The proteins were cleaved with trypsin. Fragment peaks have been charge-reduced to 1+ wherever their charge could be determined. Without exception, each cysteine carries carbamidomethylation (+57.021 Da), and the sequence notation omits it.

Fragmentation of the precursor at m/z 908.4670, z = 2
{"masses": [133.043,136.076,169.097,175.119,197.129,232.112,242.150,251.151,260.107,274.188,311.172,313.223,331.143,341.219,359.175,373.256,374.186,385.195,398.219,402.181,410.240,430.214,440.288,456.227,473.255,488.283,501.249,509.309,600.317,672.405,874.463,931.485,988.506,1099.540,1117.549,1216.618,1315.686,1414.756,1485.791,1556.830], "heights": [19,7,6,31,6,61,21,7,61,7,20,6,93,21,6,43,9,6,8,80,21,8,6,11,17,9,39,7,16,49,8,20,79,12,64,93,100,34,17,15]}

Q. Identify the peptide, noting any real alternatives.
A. {"CVAAVVVEGGSDALDVVR": 0.99}

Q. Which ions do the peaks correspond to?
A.
m/z 175.119: y1
m/z 274.188: y2
m/z 373.256: y3
m/z 488.283: y4
m/z 672.405: y6
m/z 874.463: y8
m/z 931.485: y9
m/z 988.506: y10
m/z 1117.549: y11
m/z 1216.618: y12
m/z 1315.686: y13
m/z 1414.756: y14
m/z 1485.791: y15
m/z 1556.830: y16
m/z 260.107: b2
m/z 331.143: b3
m/z 402.181: b4
m/z 501.249: b5
m/z 600.317: b6
m/z 1099.540: y11-H2O
m/z 133.043: a1
m/z 232.112: a2
m/z 374.186: a4
m/z 473.255: a5
m/z 242.150: int(VAA)
m/z 341.219: int(VAAV)

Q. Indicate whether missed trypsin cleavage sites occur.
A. No missed sites.

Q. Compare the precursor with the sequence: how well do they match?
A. We calculate m/z 908.4671, so the error is -0.1 ppm.

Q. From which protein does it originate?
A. Cullin-associated NEDD8-dissociated protein 1 (LOC118274220, A0A2H1WDM1, Spodoptera frugiperda), residues 819 to 836.